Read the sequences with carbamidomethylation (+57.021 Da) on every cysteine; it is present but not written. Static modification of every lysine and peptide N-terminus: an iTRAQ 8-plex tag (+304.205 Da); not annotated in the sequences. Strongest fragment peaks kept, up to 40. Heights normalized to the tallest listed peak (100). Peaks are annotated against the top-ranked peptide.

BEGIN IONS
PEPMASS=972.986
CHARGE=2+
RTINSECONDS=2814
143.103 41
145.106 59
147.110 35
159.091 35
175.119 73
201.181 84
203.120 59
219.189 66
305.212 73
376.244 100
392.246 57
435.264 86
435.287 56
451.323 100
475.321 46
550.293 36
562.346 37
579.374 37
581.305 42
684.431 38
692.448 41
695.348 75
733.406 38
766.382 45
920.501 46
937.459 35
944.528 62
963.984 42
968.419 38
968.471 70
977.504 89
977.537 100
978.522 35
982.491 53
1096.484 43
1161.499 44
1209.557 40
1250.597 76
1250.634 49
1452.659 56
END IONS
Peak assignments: y1 +R (175.12), y3 +IF (435.26), y4 +D (550.29), y7 +ALW (920.50), y8 +G (977.50), y11 +ASD (1250.63), y13 +SD (1452.66), b1 +S (392.25), b4 +TSD (695.35), b5 +A (766.38), b9 (1096.48), p-H2O 2+ (963.98), imm W (159.09), whole tag (305.21)
First choice: STSDASDGALWDIFR (confidence 99%)
Mods: only the fixed ones
Molecular formula: C78[13C]7H129N22[15N]O29
Bond coverage: 10 of 14
Protein's organism: Arachis hypogaea
Order not fixed by the main ion series: S3-D4, S6-D7, L10-W11, I13-F14

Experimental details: Taxonomy: Arachis hypogaea. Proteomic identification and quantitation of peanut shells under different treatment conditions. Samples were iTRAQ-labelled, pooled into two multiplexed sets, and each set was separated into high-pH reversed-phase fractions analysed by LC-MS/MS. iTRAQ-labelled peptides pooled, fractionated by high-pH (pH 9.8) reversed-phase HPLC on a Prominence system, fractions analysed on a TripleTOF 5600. Experimental condition: run type: fraction series; material: shell; extract: high-pH reversed-phase peptide fraction; itraq channels: mixed treatment conditions. Proteolysis was carried out with trypsin. The mass spectrometer used for acquisition was TripleTOF 5600.